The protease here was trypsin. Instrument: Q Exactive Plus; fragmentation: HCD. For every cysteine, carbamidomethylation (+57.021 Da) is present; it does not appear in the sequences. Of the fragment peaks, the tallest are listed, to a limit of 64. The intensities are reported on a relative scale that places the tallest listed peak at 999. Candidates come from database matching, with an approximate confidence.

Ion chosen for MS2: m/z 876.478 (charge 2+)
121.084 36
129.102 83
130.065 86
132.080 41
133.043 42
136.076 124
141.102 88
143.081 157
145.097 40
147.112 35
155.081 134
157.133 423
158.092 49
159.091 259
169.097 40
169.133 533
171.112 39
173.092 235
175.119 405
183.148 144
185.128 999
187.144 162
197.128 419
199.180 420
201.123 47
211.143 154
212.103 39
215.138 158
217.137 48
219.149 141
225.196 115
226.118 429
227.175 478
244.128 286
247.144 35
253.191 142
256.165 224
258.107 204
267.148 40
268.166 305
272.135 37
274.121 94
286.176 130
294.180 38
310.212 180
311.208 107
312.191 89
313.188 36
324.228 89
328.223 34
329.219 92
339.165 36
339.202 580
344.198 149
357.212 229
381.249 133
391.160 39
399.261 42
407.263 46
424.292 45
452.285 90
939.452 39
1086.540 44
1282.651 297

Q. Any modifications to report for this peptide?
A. No reportable modification.

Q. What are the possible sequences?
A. LAATLPVFFFNEINR 0.99

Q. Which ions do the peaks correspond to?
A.
mz,ion
175.12,y(1)+ +R
1086.54,y(8)+
1282.65,y(10)+ +PV
185.13,b(2)+ +LA
256.17,b(3)+ +A
357.21,b(4)+ +T
158.09,y(1)-NH3+
272.14,y(2)-NH3+
339.20,b(4)-H2O+
452.29,b(5)-H2O+
157.13,a(2)+
329.22,a(4)+
226.12,internal-AAT-H2O
244.13,internal-AAT
268.17,internal-ATL-H2O
286.18,internal-ATL
294.18,internal-TLP-H2O
310.21,internal-LPV
312.19,internal-TLP
344.20,internal-PVF
391.16,internal-FNE